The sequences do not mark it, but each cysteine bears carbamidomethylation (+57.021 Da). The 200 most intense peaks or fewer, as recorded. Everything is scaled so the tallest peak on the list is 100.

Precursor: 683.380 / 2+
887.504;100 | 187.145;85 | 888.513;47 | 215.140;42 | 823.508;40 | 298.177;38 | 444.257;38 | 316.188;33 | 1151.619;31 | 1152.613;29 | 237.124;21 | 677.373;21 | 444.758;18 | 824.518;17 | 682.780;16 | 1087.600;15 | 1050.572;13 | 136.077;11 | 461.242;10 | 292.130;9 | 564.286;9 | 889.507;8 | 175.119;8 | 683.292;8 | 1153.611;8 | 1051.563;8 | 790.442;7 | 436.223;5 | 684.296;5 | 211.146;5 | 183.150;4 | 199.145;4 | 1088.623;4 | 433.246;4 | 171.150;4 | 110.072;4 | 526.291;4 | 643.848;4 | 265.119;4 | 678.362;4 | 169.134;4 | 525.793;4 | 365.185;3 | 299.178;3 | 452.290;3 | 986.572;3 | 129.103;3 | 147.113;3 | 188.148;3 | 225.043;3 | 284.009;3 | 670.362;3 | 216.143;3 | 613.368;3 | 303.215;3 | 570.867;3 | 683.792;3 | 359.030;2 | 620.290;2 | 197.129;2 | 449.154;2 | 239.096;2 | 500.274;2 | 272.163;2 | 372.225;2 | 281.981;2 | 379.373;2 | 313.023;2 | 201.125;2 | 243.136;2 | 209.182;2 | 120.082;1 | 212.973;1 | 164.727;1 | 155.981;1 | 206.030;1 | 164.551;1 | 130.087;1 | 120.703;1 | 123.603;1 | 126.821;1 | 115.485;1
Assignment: TITYPILQAM[Oxidation]AK
Estimated confidence: 0.99
Chemical formula: C62H104N14O18S; Calculated mass: 1364.7374 Da; Protein: Guanidino acid hydrolase, mitochondrial (AGMAT, Q9BSE5); Location: 163-174; Species: Homo sapiens; Observed mass: 1364.745 Da; Order taken from the database: T1-I2, M10-A11
Peaks accounted for:
y1-H2O: 129.103
y1-NH3: 130.087
imm. Y: 136.077
y1: 147.113
int PI-CO: 183.150
a2: 187.145
a2 isotope: 188.148
b2-H2O: 197.129
y2-NH3: 201.125
int PI: 211.146
b2: 215.140
b2 isotope: 216.143
int TY-CO: 237.124
int TY: 265.119
b3-H2O: 298.177
b3-H2O isotope: 299.178
b3: 316.188
y3: 365.185
y4-CH4SO: 372.225
y4: 436.223
y8++: 444.257
y8++ isotope: 444.758
int PILQ: 452.290
b4-H2O: 461.242
y9++: 525.793
y9++ isotope: 526.291
y5: 564.286
y6-CH4SO: 613.368
int PILQAM[Oxidation]: 670.362
y6: 677.373
y7: 790.442
y8-CH4SO: 823.508
y8-CH4SO isotope: 824.518
y8: 887.504
y8 isotope: 888.513
y9-CH4SO: 986.572
y9: 1050.572
y10: 1151.619
y10 isotope: 1152.613
y10 2nd isotope: 1153.611

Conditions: Source species: Homo sapiens. Precursors were fragmented using HCD.